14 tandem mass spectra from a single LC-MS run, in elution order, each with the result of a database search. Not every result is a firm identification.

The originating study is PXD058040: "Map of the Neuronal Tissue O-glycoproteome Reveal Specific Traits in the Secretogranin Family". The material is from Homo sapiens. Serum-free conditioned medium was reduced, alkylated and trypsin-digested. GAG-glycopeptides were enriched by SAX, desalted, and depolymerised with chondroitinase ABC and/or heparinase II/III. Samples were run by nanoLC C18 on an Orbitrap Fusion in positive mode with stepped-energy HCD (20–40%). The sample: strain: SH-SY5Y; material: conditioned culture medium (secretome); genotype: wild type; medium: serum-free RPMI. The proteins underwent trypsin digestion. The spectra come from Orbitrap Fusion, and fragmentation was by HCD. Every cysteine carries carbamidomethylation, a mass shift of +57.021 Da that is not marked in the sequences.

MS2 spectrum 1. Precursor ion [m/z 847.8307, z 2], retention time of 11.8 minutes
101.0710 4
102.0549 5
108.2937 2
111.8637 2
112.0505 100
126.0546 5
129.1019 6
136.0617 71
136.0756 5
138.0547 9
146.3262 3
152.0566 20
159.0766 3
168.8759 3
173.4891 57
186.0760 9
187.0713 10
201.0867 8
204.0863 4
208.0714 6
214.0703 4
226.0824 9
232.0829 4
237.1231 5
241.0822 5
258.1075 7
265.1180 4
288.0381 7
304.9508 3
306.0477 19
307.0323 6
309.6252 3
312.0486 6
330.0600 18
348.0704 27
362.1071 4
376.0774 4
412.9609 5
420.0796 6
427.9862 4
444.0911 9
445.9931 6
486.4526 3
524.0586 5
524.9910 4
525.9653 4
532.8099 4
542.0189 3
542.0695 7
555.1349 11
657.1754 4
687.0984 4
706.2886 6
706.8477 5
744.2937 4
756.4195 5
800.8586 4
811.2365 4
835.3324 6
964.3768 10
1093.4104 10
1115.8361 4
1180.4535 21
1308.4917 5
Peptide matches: {"GEAEQSEEEADEEDK": "90%"}
Marked peaks: imm. Q at 101.0710, imm. E at 102.0549, y1-H2O at 129.1019, a2 at 159.0766, b2 at 187.0713, b3 at 258.1075, y6 at 706.2886, y7 at 835.3324, y8 at 964.3768, y9 at 1093.4104, y10 at 1180.4535, y11 at 1308.4917

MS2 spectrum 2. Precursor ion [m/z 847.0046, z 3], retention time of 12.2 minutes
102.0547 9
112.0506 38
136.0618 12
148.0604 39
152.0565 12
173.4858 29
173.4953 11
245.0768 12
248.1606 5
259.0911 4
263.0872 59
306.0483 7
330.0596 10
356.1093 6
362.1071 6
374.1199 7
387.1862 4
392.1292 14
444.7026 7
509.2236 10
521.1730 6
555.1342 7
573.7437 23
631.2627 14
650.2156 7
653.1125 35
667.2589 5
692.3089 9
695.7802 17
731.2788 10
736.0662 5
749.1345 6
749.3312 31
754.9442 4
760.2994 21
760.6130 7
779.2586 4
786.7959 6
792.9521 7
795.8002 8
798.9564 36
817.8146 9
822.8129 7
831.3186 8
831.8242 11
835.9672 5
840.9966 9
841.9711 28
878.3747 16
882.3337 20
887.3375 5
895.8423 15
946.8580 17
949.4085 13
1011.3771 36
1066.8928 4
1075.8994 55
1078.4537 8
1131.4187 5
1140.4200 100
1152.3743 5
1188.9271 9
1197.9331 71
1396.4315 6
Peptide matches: {"EEEGKEEEGGEEEEAEGGEEETK": "90%"}
Marked peaks: a1 at 102.0547, y2 at 248.1606, b2 at 259.0911, y6 at 692.3089, b13++ at 731.2788, y7 at 749.3312, b14-H2O++ at 786.7959, b14++ at 795.8002, b15-NH3++ at 822.8129, b15++ at 831.3186, b15++ 13C at 831.8242, p-H2O+++ at 840.9966, y8 at 878.3747, b16++ at 895.8423, y9 at 949.4085, y10 at 1078.4537

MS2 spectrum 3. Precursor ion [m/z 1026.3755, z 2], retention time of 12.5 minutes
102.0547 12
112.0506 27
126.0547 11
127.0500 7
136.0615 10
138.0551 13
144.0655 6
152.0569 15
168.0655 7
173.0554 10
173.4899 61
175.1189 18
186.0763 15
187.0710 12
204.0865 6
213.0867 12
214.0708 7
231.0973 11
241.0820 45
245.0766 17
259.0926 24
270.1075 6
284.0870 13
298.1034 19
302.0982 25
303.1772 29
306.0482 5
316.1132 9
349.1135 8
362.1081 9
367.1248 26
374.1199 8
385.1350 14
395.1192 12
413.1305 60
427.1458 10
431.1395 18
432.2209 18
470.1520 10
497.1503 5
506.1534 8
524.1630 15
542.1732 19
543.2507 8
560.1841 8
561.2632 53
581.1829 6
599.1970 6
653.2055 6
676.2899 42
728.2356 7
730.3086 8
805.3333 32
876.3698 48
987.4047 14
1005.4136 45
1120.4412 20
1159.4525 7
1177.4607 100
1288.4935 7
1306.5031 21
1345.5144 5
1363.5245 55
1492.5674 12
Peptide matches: {"EEGDEEGEGDEAEDEEQR": "99%"}
Marked peaks: a1 at 102.0547, internal-GD at 173.0554, y1 at 175.1189, internal-EG at 187.0710, a2 at 231.0973, b2-H2O at 241.0820, internal-DE at 245.0766, b2 at 259.0926, internal-EGD-H2O at 284.0870, b3-H2O at 298.1034, internal-EGD at 302.0982, y2 at 303.1772, b3 at 316.1132, internal-DEE at 374.1199, b4-H2O at 413.1305, b4 at 431.1395, y3 at 432.2209, b5-H2O at 542.1732, y4-H2O at 543.2507, b5 at 560.1841, y4 at 561.2632, y5 at 676.2899, b7-H2O at 728.2356, y6 at 805.3333, y7 at 876.3698, y8-H2O at 987.4047, y8 at 1005.4136, y9 at 1120.4412, y10-H2O at 1159.4525, y10 at 1177.4607, y11-H2O at 1288.4935, y11 at 1306.5031, y12-H2O at 1345.5144, y12 at 1363.5245, y13 at 1492.5674

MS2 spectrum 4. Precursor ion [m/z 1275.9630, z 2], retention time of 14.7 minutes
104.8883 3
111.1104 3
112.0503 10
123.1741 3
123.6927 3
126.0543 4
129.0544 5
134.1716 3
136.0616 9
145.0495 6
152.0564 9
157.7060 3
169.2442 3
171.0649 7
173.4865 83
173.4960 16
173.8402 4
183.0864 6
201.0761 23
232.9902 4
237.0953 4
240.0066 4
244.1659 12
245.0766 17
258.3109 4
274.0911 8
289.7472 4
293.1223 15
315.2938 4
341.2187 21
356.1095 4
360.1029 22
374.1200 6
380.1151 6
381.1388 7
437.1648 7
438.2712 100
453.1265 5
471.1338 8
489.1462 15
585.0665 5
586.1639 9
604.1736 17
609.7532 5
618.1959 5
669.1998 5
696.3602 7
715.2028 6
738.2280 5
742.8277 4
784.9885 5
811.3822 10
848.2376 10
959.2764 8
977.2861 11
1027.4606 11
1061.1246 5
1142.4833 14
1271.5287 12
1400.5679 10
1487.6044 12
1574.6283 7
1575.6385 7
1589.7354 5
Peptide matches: {"DEDEDEDESSEEDSEDEEPPPK": "99%"}
Marked peaks: y2 at 244.1659, b2 at 245.0766, y3 at 341.2187, internal-EDE-H2O at 356.1095, b3 at 360.1029, internal-EDE at 374.1200, y4 at 438.2712, b4-H2O at 471.1338, b4 at 489.1462, b5-H2O at 586.1639, b5 at 604.1736, y6 at 696.3602, b6-H2O at 715.2028, y7 at 811.3822, b7 at 848.2376, b8-H2O at 959.2764, b8 at 977.2861, y9 at 1027.4606, y10 at 1142.4833, y11 at 1271.5287, y12 at 1400.5679, y13 at 1487.6044, y14 at 1574.6283, y14 13C at 1575.6385

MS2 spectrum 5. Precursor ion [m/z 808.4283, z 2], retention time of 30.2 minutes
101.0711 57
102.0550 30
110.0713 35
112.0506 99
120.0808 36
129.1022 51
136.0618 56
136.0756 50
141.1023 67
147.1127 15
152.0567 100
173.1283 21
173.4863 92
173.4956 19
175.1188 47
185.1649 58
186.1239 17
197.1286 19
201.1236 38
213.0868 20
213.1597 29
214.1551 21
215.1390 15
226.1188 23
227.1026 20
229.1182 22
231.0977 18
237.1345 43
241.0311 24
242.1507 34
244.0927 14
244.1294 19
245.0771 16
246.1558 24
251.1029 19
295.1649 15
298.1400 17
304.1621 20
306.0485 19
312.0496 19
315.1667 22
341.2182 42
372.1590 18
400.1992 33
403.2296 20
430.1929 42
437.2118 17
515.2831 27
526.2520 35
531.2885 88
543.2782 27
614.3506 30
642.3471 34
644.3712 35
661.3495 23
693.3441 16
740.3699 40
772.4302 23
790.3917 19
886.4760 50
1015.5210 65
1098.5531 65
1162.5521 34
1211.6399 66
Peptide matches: {"VLQLM[+15.9949]ENQIGAVER": "99%"}
Marked peaks: imm. Q at 101.0711, imm. E at 102.0550, y1 at 175.1188, a2 at 185.1649, b2 at 213.1597, internal-IGA at 242.1507, y2 at 304.1621, b3 at 341.2182, y3 at 403.2296, y5 at 531.2885, y6 at 644.3712, y12-H2O++ at 693.3441, y7 at 772.4302, y8 at 886.4760, y9 at 1015.5210, y10-CH4SO at 1098.5531, y10 at 1162.5521, y11-CH4SO at 1211.6399

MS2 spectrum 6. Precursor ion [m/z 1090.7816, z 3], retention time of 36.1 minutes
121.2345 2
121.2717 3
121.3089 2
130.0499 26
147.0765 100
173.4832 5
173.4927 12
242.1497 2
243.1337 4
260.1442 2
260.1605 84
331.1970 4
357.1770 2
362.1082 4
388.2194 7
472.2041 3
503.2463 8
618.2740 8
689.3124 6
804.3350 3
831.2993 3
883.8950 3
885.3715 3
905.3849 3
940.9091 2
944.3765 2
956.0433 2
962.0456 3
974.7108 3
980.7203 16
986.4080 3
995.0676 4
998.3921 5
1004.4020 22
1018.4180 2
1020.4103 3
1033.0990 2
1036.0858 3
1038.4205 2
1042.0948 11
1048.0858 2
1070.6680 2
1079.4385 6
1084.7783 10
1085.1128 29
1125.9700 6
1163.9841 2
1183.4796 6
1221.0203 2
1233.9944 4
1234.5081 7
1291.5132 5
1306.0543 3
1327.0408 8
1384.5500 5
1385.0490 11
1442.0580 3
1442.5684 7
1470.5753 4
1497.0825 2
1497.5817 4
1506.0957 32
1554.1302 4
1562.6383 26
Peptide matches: {"DDGDEEGLLTHSEEELEHSQDTDADDGALQ": "90%"}
Marked peaks: y1-NH3 at 130.0499, y1 at 147.0765, y2-H2O at 242.1497, y2-NH3 at 243.1337, y2 at 260.1605, y3 at 331.1970, internal-DGAL at 357.1770, y4 at 388.2194, y5 at 503.2463, y6 at 618.2740, y7 at 689.3124, y8 at 804.3350, b8 at 831.2993, b16++ at 885.3715, y9 at 905.3849, b9 at 944.3765, b18++ at 1018.4180, y10 at 1020.4103, p-H2O+++ at 1084.7783, p-NH3+++ at 1085.1128, b20++ at 1125.9700, y21++ at 1163.9841, b21++ at 1183.4796, b22++ at 1233.9944, b23++ at 1291.5132, b24++ at 1327.0408, b25++ at 1384.5500, b25++ 13C at 1385.0490, b26++ at 1442.0580, b26++ 13C at 1442.5684, b27++ at 1470.5753, b28-H2O++ at 1497.0825, b28-NH3++ at 1497.5817, b28++ at 1506.0957, b29-NH3++ at 1554.1302, b29++ at 1562.6383

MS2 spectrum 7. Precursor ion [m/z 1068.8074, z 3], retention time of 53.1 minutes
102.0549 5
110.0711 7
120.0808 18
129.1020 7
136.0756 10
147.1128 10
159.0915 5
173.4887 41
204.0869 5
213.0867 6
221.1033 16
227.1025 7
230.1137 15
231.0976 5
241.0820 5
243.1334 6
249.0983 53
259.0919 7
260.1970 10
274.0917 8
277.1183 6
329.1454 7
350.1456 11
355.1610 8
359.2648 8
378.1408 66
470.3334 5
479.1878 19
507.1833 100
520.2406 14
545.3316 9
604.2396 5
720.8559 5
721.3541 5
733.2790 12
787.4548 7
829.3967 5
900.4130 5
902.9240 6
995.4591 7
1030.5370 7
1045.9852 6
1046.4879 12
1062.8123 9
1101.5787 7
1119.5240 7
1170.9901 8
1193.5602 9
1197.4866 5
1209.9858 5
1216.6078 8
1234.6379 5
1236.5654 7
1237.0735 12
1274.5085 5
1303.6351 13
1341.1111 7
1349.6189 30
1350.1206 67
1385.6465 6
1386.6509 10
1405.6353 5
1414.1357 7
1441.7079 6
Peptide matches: {"[-17.0265]-QHEEPESFFTWFTDHSDAGADELGEVIK": "99%"}
Marked peaks: imm. E at 102.0549, imm. H at 110.0711, imm. F at 120.0808, y1-H2O at 129.1020, y1 at 147.1128, imm. W at 159.0915, a2 at 221.1033, internal-EP at 227.1025, internal-EE-CO at 231.0976, internal-EE-H2O at 241.0820, internal-EL at 243.1334, b2 at 249.0983, internal-EE at 259.0919, y2 at 260.1970, a3 at 350.1456, y3 at 359.2648, b3 at 378.1408, a4 at 479.1878, b4 at 507.1833, y5 at 545.3316, b5 at 604.2396, y14++ at 720.8559, y14++ 13C at 721.3541, b6 at 733.2790, y7 at 787.4548, y18++ at 995.4591, y10 at 1030.5370, y19++ at 1045.9852, y19++ 13C at 1046.4879, p-H2O+++ at 1062.8123, y11 at 1101.5787, y20++ at 1119.5240, b10-H2O at 1197.4866, y12 at 1216.6078, y22++ at 1236.5654, y22++ 13C at 1237.0735, y13 at 1303.6351, y24-NH3++ at 1341.1111, y24++ at 1349.6189, y24++ 13C at 1350.1206, y25-NH3++ at 1405.6353, y25++ at 1414.1357

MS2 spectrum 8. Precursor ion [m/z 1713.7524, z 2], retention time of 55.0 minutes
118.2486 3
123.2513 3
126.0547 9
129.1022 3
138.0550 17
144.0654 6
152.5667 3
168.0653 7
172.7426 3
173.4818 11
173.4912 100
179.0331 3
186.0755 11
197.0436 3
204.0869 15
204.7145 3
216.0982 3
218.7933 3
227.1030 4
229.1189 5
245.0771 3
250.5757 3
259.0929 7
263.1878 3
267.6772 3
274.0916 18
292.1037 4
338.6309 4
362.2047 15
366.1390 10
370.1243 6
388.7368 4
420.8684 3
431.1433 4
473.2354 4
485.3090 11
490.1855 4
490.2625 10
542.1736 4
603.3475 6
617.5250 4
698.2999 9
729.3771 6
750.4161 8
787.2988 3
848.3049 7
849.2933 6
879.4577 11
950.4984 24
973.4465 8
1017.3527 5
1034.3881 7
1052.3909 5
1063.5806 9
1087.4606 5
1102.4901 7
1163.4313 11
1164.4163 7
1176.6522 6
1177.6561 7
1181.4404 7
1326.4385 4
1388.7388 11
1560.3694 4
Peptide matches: {"GFSDEDNTWEPEENLDCPDLIAEFLQSQK": "90%"}
Marked peaks: y1-H2O at 129.1022, y3 at 362.2047, y4-NH3 at 473.2354, y4 at 490.2625, y5 at 603.3475, internal-PEENLD at 698.2999, y6 at 750.4161, b8-H2O at 848.3049, b8-NH3 at 849.2933, y7 at 879.4577, y8 at 950.4984, b9-H2O at 1034.3881, b9 at 1052.3909, y9 at 1063.5806, b10-H2O at 1163.4313, b10-NH3 at 1164.4163, b10 at 1181.4404, y12 at 1388.7388

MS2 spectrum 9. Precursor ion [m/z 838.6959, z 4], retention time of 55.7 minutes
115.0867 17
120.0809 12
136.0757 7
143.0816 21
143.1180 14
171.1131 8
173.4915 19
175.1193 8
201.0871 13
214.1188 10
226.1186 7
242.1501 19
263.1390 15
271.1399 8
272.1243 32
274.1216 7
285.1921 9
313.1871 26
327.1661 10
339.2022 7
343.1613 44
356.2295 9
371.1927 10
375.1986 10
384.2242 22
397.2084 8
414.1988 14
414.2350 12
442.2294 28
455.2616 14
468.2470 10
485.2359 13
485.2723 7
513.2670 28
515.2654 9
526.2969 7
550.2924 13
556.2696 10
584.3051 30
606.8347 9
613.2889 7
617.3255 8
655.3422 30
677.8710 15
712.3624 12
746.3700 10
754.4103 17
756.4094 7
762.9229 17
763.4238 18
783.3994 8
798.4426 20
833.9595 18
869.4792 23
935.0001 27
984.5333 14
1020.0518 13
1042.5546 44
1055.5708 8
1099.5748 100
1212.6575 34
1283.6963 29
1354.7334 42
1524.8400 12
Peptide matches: {"AAEAVAAAVGTGATTAAVMAAAGIAAIGPAKELEAER": "99%"}
Marked peaks: a2 at 115.0867, b2 at 143.0816, internal-AV-CO at 143.1180, internal-AV at 171.1131, y1 at 175.1193, internal-AE at 201.0871, internal-AAA at 214.1188, internal-GPA at 226.1186, internal-AVA at 242.1501, internal-AAAG at 271.1399, b3 at 272.1243, internal-MAA at 274.1216, internal-AVAA at 313.1871, internal-AIGP at 339.2022, b4 at 343.1613, internal-AEAV at 371.1927, y3 at 375.1986, a5 at 414.2350, b5 at 442.2294, a6 at 485.2723, b6 at 513.2670, y10++ at 550.2924, b7 at 584.3051, y11++ at 606.8347, y5 at 617.3255, b8 at 655.3422, y13++ at 677.8710, y6 at 746.3700, b9 at 754.4103, y15++ at 762.9229, y15++ 13C at 763.4238, y16++ at 798.4426, y17++ at 833.9595, y18++ at 869.4792, y19++ at 935.0001, y20++ at 984.5333, y21++ at 1020.0518, y9 at 1042.5546, y22++ at 1055.5708, y10 at 1099.5748, y11 at 1212.6575, y12 at 1283.6963, y13 at 1354.7334, y15 at 1524.8400

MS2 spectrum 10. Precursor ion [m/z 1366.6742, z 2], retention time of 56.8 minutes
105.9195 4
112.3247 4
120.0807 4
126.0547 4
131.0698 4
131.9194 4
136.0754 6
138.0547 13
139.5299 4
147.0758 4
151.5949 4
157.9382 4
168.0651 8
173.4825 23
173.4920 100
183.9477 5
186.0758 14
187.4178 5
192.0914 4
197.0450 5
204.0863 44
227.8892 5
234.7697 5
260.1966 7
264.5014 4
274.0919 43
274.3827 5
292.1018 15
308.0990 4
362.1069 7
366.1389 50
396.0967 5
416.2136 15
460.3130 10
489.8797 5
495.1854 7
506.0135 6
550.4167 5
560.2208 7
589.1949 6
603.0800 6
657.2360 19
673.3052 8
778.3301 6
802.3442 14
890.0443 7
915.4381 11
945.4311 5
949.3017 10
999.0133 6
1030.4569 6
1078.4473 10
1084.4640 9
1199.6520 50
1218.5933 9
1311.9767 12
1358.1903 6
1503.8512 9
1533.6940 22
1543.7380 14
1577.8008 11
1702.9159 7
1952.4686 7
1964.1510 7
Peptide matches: {"DTDEVIELDFDQLPEGDEVISILK": "90%"}
Marked peaks: imm. F at 120.0807, y2 at 260.1966, y4 at 460.3130, b5 at 560.2208, b6 at 673.3052, b7 at 802.3442, b8 at 915.4381, b9 at 1030.4569, y11 at 1199.6520, b13 at 1533.6940

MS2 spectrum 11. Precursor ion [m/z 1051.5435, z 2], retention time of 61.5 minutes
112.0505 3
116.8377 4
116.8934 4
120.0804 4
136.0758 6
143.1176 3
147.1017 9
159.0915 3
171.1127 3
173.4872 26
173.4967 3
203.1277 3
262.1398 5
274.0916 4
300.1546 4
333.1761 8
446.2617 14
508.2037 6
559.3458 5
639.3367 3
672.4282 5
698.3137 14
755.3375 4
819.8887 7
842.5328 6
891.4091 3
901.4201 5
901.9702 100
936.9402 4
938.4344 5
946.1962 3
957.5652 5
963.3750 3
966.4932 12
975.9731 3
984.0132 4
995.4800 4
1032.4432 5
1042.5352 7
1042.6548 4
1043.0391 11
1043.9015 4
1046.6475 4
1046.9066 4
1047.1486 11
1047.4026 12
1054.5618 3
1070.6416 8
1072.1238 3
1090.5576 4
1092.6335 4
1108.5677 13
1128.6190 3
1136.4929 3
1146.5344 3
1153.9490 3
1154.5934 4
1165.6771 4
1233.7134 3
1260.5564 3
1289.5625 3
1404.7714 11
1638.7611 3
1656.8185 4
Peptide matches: {"GLEPDWGNYLDGLLILADK": "99%"}
Marked peaks: imm. Y at 136.0758, a2 at 143.1176, imm. W at 159.0915, b2 at 171.1127, y2 at 262.1398, b3 at 300.1546, y3 at 333.1761, y4 at 446.2617, y5 at 559.3458, y6 at 672.4282, b6 at 698.3137, b7 at 755.3375, y8 at 842.5328, y16++ at 901.9702, y9 at 957.5652, y17++ at 966.4932, b9 at 1032.4432, p-H2O++ at 1042.5352, p-NH3++ at 1043.0391, y10 at 1070.6416, y11 at 1233.7134, b11 at 1260.5564, y13 at 1404.7714, b15 at 1656.8185

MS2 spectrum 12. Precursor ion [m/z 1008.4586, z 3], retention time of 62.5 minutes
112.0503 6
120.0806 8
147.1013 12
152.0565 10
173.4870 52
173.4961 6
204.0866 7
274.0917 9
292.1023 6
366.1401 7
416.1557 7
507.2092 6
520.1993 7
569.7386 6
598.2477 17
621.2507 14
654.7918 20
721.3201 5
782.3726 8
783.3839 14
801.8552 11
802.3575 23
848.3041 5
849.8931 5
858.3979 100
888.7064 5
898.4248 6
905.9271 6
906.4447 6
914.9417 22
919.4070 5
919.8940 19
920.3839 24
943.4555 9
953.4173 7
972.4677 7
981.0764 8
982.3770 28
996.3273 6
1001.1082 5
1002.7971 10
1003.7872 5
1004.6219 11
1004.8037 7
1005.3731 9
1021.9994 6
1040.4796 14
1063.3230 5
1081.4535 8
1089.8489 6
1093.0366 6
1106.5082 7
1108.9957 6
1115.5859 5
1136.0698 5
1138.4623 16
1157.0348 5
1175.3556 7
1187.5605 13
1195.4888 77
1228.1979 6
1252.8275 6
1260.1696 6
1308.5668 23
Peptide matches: {"LPESENLQEFWDNLIGGVDM[+15.9949]VTDDDR": "90%"}
Marked peaks: imm. F at 120.0806, internal-WDN at 416.1557, y4 at 520.1993, y10++ at 569.7386, y11++ at 598.2477, y5 at 621.2507, y12++ at 654.7918, b7 at 783.3839, y8 at 982.3770, p-NH3+++ at 1002.7971, b9 at 1040.4796, y9 at 1081.4535, y10 at 1138.4623, b10 at 1187.5605, y11 at 1195.4888, y12 at 1308.5668

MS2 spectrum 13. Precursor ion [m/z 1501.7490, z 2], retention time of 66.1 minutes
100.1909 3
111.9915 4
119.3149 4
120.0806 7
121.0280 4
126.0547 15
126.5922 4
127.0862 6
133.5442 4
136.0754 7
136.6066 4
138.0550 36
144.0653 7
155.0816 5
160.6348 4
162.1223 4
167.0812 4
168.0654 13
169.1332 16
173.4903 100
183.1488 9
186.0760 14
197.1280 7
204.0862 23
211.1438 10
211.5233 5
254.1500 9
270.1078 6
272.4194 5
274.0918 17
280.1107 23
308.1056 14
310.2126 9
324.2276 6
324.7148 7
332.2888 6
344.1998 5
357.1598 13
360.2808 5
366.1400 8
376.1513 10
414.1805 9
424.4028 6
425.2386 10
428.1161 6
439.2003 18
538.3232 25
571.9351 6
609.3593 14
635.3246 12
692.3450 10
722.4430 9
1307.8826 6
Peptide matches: {"LPIVDIAPYDIGGPDQEFGVDVGPVCFL": "90%"}
Marked peaks: imm. F at 120.0806, imm. Y at 136.0754, a2 at 183.1488, b2 at 211.1438, b3 at 324.2276, y3 at 439.2003, b5 at 538.3232, y5 at 635.3246, y6 at 692.3450, b7 at 722.4430

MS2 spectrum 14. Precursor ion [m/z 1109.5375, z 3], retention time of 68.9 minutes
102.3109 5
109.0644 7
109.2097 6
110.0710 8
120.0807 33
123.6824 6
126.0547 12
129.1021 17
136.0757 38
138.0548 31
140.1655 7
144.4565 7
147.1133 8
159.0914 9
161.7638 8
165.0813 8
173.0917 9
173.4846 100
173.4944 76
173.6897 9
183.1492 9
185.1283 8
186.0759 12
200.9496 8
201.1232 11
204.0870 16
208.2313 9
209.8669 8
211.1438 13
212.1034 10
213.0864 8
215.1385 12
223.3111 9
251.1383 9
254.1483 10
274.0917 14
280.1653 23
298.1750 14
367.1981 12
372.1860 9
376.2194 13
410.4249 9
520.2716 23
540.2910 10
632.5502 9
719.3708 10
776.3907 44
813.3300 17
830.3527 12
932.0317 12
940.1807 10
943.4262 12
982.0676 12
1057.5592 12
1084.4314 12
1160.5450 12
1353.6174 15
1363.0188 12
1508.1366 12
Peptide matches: {"ATGEDENILFSPLSIALAMGMM[+15.9949]ELGAQGSTQK": "50%", "ATGEDENILFSPLSIALAMGM[+15.9949]MELGAQGSTQK": "40%"}
Same sequence; the site is what is uncertain.
Marked peaks (best match): imm. F at 120.0807, y1-H2O at 129.1021, y1 at 147.1133, b2 at 173.0917, b3-H2O at 212.1034, internal-SPL-H2O at 280.1653, internal-SPL at 298.1750, y3 at 376.2194, y5 at 520.2716, y7 at 719.3708, y8 at 776.3907, b8-NH3 at 813.3300, b8 at 830.3527, b9 at 943.4262, y13 at 1353.6174